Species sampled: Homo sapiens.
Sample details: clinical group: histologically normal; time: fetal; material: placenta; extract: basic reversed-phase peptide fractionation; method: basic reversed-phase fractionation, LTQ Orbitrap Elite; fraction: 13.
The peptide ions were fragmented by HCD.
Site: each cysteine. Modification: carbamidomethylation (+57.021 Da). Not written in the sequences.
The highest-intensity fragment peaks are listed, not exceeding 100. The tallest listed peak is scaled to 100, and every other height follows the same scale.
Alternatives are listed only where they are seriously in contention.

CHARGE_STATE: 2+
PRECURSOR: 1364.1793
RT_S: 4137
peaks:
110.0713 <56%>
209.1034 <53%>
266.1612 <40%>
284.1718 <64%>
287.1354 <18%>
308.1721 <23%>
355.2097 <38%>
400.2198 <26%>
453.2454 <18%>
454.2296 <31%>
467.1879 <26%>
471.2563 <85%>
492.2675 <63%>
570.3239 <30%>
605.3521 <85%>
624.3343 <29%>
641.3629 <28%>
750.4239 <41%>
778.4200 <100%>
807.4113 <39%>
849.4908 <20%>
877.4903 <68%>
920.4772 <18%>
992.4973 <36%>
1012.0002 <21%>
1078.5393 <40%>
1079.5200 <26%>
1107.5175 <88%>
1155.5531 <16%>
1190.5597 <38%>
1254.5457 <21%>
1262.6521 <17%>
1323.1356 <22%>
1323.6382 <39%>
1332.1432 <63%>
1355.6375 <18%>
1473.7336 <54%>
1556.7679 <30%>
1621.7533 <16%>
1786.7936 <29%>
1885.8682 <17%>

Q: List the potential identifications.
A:
* ALTNAVAHVDDM[Oxidation]PNALSALSDLHAHK (prob. 0.99)

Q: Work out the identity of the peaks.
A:
y(2)+ 284.1718
y(3)+ 355.2097
y(4)+ 492.2675
y(5)+ 605.3521
y(7)+ 807.4113
y(20)++ 1079.5200
b(4)+ 400.2198
b(5)+ 471.2563
b(6)+ 570.3239
b(7)+ 641.3629
b(8)+ 778.4200
b(9)+ 877.4903
y(2)-H2O+ 266.1612
b(5)-H2O+ 453.2454
b(5)-NH3+ 454.2296
b(7)-NH3+ 624.3343
a(8)+ 750.4239
a(9)+ 849.4908
internal-AH 209.1034
internal-TNA 287.1354
internal-VAH 308.1721
internal-HVDD 467.1879
immonium H 110.0713

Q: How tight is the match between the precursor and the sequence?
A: With a calculated m/z of 1364.1796, the error comes to -0.2 ppm.